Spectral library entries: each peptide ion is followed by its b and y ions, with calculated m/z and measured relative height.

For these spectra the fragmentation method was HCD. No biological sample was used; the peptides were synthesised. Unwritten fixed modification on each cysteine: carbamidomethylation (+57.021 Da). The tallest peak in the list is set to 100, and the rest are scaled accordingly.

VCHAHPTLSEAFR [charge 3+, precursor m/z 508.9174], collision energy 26
175.1190	4 = y1
260.1064	25 = b2
303.1343	9 = b5^2+
305.1532	2 = y5^2+
322.1874	2 = y2
351.6606	3 = b6^2+
361.6952	1 = y6^2+
393.2245	10 = y3
397.1653	8 = b3
402.1845	25 = b7^2+
412.2191	1 = y7^2+
458.7265	7 = b8^2+
460.7455	94 = y8^2+
468.2024	11 = b4
502.2426	5 = b9^2+
522.2671	11 = y4
529.2749	20 = y9^2+
564.7935	12 = y10^2+
566.7639	3 = b10^2+
602.2824	3 = b11^2+
605.2613	42 = b5
609.2991	47 = y5
633.3229	100 = y11^2+
713.3383	65 = y12^2+
722.3832	41 = y6
803.3617	1 = b7
823.4308	17 = y7
916.4458	1 = b8
920.4836	33 = y8
1057.5425	7 = y9
1128.5796	2 = y10

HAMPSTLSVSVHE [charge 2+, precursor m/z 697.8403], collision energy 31
209.1033	100 = b2
285.1194	62 = y2
340.1438	39 = b3
384.1878	7 = y3
413.1998	2 = b8^2+
471.2198	18 = y4
528.2720	5 = y10^2+
570.2882	12 = y5
593.7922	2 = y11^2+
624.3137	6 = b12^2+
625.2762	2 = b6
657.3203	15 = y6
738.3604	5 = b7
770.4043	4 = y7
825.3923	4 = b8
871.4520	3 = y8
924.4608	5 = b9
958.4840	8 = y9
1011.4928	10 = b10
1055.5367	71 = y10
1110.5612	17 = b11
1186.5773	38 = y11
1257.6144	16 = y12

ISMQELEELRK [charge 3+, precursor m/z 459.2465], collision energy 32
147.1128	15 = y1
201.1234	30 = b2
208.6526	1 = y3^2+
273.1739	1 = y4^2+
303.2139	15 = y2
332.1638	1 = b3
337.6952	3 = y5^2+
394.2372	9 = y6^2+
416.2980	36 = y3
458.7585	9 = y7^2+
460.2224	3 = b4
522.7878	38 = y8^2+
545.3406	48 = y4
588.3081	44 = y9^2+
589.2650	6 = b5
615.3134	1 = b10^2+
631.8241	100 = y10^2+
674.3832	79 = y5
787.4672	61 = y6
831.3917	1 = b7
916.5098	78 = y7
1044.5684	37 = y8